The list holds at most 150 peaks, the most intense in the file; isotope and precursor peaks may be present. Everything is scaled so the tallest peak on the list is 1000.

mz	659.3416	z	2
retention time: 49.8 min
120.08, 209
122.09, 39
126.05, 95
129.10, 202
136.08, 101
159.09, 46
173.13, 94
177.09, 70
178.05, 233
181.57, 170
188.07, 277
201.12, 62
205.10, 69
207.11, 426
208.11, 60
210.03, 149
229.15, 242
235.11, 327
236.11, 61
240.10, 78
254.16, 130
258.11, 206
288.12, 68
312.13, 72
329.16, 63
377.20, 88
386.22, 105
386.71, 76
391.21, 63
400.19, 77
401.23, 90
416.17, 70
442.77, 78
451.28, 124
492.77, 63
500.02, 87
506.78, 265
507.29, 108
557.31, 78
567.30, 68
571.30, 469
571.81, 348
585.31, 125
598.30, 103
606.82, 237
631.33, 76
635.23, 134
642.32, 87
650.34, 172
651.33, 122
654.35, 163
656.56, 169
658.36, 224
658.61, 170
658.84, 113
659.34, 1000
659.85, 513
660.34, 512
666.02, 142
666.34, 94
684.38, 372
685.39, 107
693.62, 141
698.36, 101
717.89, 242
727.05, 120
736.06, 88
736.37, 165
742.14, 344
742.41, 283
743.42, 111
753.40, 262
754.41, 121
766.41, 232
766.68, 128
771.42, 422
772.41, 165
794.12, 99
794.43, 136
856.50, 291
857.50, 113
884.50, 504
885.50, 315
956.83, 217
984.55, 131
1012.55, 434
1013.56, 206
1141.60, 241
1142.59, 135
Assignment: PRFPSVSLQEAS - 99%
Mods: none
Molecular formula: C58H92N16O19
Monoisotopic mass: 1316.6725 Da
Mass error: -2.9 ppm
Intensity explained: 41%
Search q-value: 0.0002
Protein match: Proline-rich protein 4 (PRR4, Q16378)
Residues whose order the peaks leave open: P1-R2, P4-S5
Matched peaks: 120.08 imm F, 177.09 y2, 254.16 b2, 288.12 y3-H2O, 377.20 b7-H2O++, 386.22 b7++, 401.23 b3, 416.17 y4-H2O, 506.78 b9++, 507.29 b9++ 13C, 567.30 b5-H2O, 571.30 b10++, 571.81 b10++ 13C, 585.31 b5, 606.82 b11++, 650.34 prec-H2O++, 659.34 prec++, 684.38 b6, 685.39 b6 13C, 743.42 a7, 753.40 b7-H2O, 754.41 b7-H2O 13C, 771.42 b7, 884.50 b8, 885.50 b8 13C, 1012.55 b9, 1013.56 b9 13C, 1141.60 b10

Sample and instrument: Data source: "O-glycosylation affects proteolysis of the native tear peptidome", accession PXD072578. This sample is of Homo sapiens origin. Conditions of this sample: material: tear fluid; extract: endogenous peptides (10 kDa filtrate). Which protease was used? None; the peptides were measured undigested. Acquisition details: instrument Orbitrap Eclipse, fragmentation HCD.